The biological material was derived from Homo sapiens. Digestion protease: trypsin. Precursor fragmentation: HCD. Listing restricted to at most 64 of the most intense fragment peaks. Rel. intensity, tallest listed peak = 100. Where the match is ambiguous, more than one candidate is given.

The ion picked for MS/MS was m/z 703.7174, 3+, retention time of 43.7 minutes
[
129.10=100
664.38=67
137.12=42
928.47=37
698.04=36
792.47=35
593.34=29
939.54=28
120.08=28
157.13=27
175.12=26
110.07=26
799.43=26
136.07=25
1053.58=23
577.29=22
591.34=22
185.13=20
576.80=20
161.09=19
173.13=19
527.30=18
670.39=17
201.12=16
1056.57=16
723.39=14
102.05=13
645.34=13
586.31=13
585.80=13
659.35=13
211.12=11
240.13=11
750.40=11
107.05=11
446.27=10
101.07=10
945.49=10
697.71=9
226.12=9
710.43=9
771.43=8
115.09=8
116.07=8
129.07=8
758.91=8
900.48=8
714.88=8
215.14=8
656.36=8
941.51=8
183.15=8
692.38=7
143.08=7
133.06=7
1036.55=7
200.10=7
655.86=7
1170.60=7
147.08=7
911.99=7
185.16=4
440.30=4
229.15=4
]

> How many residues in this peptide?
18 residues.

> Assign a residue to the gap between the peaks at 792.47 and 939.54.
The spacing comes out at 147.07. That corresponds to phenylalanine (F), residue mass 147.07.

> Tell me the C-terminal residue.
Arginine, symbol R.

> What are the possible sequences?
ARVITEEEKNFKAFASLR 0.99

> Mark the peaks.
mz,ion
664.38,y6
928.47,b8
698.04,precursor-NH3+++
792.47,y7
593.34,y5
939.54,y8
120.08,immonium F
175.12,y1
799.43,b7
1053.58,y9
577.29,b10-NH3++
591.34,y10++
576.80,b10-H2O++
173.13,SL-CO internal
527.30,y9++
670.39,b6
201.12,SL internal
1056.57,b9
723.39,b12++
102.05,immonium E
586.31,b10++ isotope
585.80,b10++
659.35,b11++
211.12,b2-NH3
750.40,b13-NH3++
446.27,y4
697.71,precursor-H2O+++
771.43,a7
758.91,b13++
900.48,a8
714.88,b12-NH3++
215.14,IT internal
656.36,y11++ isotope
941.51,y16++
1036.55,y9-NH3
655.86,y11++
1170.60,b10
440.30,b4

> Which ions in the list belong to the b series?
b4, b6, b7, b8, b9, b10, b11, b12 and b13.